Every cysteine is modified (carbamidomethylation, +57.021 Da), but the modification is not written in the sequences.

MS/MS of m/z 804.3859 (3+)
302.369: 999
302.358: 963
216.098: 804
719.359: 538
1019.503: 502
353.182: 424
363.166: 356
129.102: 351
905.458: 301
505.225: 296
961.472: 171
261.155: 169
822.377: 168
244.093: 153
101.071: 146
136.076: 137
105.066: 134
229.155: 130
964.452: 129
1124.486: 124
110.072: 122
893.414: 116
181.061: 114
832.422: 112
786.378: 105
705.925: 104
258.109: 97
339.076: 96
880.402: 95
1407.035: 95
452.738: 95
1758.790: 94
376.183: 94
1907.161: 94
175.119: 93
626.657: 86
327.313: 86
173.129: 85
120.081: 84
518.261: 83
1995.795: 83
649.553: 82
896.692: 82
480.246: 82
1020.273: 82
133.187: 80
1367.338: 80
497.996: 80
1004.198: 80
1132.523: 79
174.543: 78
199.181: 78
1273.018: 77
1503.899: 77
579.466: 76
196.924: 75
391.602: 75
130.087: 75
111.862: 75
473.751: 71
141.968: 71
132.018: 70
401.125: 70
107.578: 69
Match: SQFLQEVDQGM[+15.9949]INSVTIEDNK (confidence 99%)
PTMs: oxidation on M11; Theoretical neutral mass: 2410.1322 Da; Error: +1.5 ppm; Protein: ATP-dependent zinc metalloprotease FtsH (ftsH, A0AAN5T7W4); Species: Legionella pneumophila; Specificity: one end was not made by the enzyme; Order not shown by the fragments: S1-Q2, L4-V7, D8-G10, M11-I12, S14-V15, T16-I17, N20-K21
Annotation:
immonium Q	101.07
immonium F	120.08
y1-H2O	129.10
y1-NH3	130.09
b2	216.10
y2	261.16
b3	363.17
y3	376.18
y4	505.23
int FLQE	518.26
y6	719.36
b7	832.42
y8	905.46
y9	1019.50
b10	1132.52

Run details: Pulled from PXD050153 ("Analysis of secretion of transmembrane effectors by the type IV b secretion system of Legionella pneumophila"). Origin (species): Legionella pneumophila. The digest was prepared with trypsin. Spectra were recorded on Q Exactive using HCD fragmentation.